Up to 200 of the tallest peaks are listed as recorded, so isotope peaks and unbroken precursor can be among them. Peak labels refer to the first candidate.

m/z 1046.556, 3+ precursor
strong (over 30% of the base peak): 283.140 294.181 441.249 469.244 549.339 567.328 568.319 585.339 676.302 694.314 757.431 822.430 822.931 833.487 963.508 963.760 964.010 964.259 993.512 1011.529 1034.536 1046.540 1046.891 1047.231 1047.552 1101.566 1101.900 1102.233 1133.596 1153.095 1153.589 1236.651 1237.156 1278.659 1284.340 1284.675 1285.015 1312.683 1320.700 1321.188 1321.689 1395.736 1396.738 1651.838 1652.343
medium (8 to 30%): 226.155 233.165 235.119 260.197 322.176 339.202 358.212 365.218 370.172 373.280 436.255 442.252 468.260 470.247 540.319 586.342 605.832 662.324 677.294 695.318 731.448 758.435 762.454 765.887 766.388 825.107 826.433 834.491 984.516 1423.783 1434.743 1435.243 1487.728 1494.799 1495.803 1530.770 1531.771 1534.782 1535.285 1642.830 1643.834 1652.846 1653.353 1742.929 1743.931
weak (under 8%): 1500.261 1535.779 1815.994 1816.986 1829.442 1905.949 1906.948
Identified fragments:
* 757.431 = y6
* 1034.536 = y8 +NY
* 1133.596 = y9 +V
* 1395.736 = y11 +YV
* 1494.799 = y12 +V
* 1011.529 = y17(2+)
* 1153.095 = y20(2+) +PDA
* 762.454 = b7
* 833.487 = b8 +A
* 1530.770 = b15
* 765.887 = b15(2+)
* 822.430 = b16(2+) +L
* 1742.929 = b17 +V
* 322.176 = y5-17(2+)
* 758.435 = y6 isotope
* 766.388 = b15(2+) isotope
* 822.931 = b16(2+) isotope
* 834.491 = b8 isotope
* 1153.589 = y20(2+) isotope
* 1396.738 = y11 isotope
* 1495.803 = y12 isotope
* 1531.771 = b15 isotope
* 1743.931 = b17 isotope
Ranked matches:
* LVEGILHAPDAGWGNLVYVVNYPKDNKR (strong, 90%)
Mods: none | Calculated mass: 3136.6458 Da | Bond coverage: 9 of 27 | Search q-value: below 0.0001 | Protein: TAR DNA-binding protein 43 (Tardbp, Q921F2) | Residues: 56-83 | Precursor neutral mass: 3136.646 Da

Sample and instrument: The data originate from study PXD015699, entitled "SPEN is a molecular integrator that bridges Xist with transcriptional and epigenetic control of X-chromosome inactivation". Source organism: Mus musculus. The sample: material: nuclear extract; extract: GFP-trap immunoprecipitate. Protease used: trypsin. The peptide ions were fragmented by HCD; the mass spectrometer was Q Exactive HF-X.